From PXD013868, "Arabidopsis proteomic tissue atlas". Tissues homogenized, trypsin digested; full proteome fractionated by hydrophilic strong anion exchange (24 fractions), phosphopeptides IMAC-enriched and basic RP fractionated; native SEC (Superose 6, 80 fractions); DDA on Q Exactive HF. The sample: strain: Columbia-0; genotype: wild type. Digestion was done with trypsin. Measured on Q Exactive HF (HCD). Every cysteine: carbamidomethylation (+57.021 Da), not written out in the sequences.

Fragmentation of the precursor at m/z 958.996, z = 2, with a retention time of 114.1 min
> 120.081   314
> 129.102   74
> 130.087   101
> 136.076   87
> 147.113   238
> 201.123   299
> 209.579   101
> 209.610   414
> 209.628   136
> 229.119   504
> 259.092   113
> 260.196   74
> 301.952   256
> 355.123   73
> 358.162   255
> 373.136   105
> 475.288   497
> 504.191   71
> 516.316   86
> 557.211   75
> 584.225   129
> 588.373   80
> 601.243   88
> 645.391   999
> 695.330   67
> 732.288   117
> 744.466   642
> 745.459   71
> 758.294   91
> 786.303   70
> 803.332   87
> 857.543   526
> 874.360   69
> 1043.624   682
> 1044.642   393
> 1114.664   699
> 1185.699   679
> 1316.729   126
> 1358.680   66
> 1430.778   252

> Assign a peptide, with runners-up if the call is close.
1. VEEENMAAWLVGINTLK 99%

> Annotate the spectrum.
147.113  y1
260.196  y2
475.288  y4
588.373  y5
645.391  y6
744.466  y7
857.543  y8
1043.624  y9
1114.664  y10
1185.699  y11
1316.729  y12
1430.778  y13
229.119  b2
358.162  b3
601.243  b5
732.288  b6
803.332  b7
874.360  b8
129.102  y1-H2O
130.087  y1-NH3
584.225  b5-NH3
786.303  b7-NH3
201.123  a2
259.092  internal-EE
355.123  internal-EEN-H2O
373.136  internal-EEN

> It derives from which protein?
Sorbitol dehydrogenase (SDH, Q9FJ95), residues 14 to 30.

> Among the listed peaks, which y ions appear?
y1, y2, y4, y5, y6, y7, y8, y9, y10, y11, y12 and y13.

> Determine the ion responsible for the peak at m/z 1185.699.
The peak at m/z 1185.699 is y11: the last 11 residues (AAWLVGINTLK), charge 1+.